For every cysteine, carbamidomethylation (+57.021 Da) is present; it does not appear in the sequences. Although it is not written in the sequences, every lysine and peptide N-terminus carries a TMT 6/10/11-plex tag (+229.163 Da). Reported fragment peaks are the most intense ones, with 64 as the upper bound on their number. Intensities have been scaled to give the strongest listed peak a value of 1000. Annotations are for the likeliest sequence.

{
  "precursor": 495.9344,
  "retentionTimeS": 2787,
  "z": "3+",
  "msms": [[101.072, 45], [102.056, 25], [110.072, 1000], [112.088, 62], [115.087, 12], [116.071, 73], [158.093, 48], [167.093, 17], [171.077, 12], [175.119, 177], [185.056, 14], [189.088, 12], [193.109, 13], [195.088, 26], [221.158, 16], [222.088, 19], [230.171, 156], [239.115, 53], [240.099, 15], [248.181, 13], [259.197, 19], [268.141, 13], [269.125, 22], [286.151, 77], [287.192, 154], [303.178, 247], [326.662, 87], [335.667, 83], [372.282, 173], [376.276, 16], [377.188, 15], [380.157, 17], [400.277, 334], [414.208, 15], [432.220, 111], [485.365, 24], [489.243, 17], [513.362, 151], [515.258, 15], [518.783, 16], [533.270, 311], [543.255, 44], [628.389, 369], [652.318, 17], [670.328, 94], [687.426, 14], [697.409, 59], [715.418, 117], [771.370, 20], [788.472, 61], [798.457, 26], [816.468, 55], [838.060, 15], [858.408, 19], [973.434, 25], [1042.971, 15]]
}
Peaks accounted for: 101.072 = imm. Q | 102.056 = imm. E | 110.072 = imm. H | 112.088 = imm. R-NH3 | 158.093 = y1-NH3 | 171.077 = internal ST-H2O | 175.119 = y1 | 189.088 = internal ST | 230.171 = tag ion | 239.115 = internal TH | 259.197 = a1 | 286.151 = y2-NH3 | 287.192 = b1 | 303.178 = y2 | 326.662 = y5-H2O++ | 335.667 = y5++ | 372.282 = a2 | 377.188 = y6-H2O++ | 400.277 = b2 | 414.208 = y3-H2O | 432.220 = y3 | 485.365 = a3 | 513.362 = b3 | 515.258 = y4-H2O | 518.783 = b8-H2O++ | 533.270 = y4 | 628.389 = b4 | 652.318 = y5-H2O | 670.328 = y5 | 687.426 = a5 | 697.409 = b5-H2O | 715.418 = b5 | 771.370 = y6 | 788.472 = a6 | 798.457 = b6-H2O | 816.468 = b6 | 858.408 = y7 | 973.434 = y8
Match: GIIDSTHTEQR
ID confidence: 99%
Mods: only the fixed ones; Formula: C59[13C]4H105N18[15N]O22; Monoisotopic mass: 1484.7786 Da; Matched intensity: 92%; Bond coverage: 10 of 10; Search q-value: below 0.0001; Neutral mass: 1484.781 Da

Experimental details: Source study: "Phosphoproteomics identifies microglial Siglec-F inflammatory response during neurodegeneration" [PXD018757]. Species of origin: Mus musculus. Sample details: method: TMT labelled, phosphopeptide enrichment, LC-MS/MS. Peptides were generated by digestion with trypsin. The fragments were produced by HCD.